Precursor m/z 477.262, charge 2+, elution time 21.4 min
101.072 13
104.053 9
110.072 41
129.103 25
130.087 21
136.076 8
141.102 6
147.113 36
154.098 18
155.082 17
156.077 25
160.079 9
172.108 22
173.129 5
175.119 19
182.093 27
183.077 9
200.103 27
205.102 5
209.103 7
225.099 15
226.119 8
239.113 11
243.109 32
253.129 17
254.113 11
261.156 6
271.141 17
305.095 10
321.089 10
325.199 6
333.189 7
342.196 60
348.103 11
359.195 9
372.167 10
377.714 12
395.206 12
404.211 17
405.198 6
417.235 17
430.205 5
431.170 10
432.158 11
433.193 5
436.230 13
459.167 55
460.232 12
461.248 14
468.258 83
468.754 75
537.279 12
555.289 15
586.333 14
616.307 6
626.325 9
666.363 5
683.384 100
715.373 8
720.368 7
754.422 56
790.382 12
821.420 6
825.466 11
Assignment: QAAPARPDK
Confidence: 99%
Other possibilities: none
Mods: none; Calculated monoisotopic mass: 952.5090 Da; Explained intensity: 60%; Backbone bonds with an ion: 6 of 8; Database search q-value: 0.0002; Precursor neutral mass: 952.509 Da; Stretches of unproven order: A5-R6, P7-D8
Fragment matches: a1 101.072, y1-H2O 129.103, y1-NH3 130.087, y1 147.113, a2 172.108, b2-H2O 182.093, b2-NH3 183.077, b2 200.103, b3-H2O 253.129, b3-NH3 254.113, b3 271.141, int. PAR 325.199, y6-H2O++ 333.189, y6++ 342.196, y3 359.195, y7++ 377.714, b8-H2O++ 395.206, b8++ 404.211, prec-H2O++ 468.258, prec-NH3++ 468.754, int. PARPD 537.279, y5 586.333, y6-NH3 666.363, y6 683.384, y7 754.422, b8-NH3 790.382, y8 825.466

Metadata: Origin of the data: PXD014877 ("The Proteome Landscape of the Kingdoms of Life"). Sample details: organism: Gallus gallus; fraction: high-pH fraction 7. Protease used: trypsin. MS/MS on Q Exactive, fragmentation by HCD.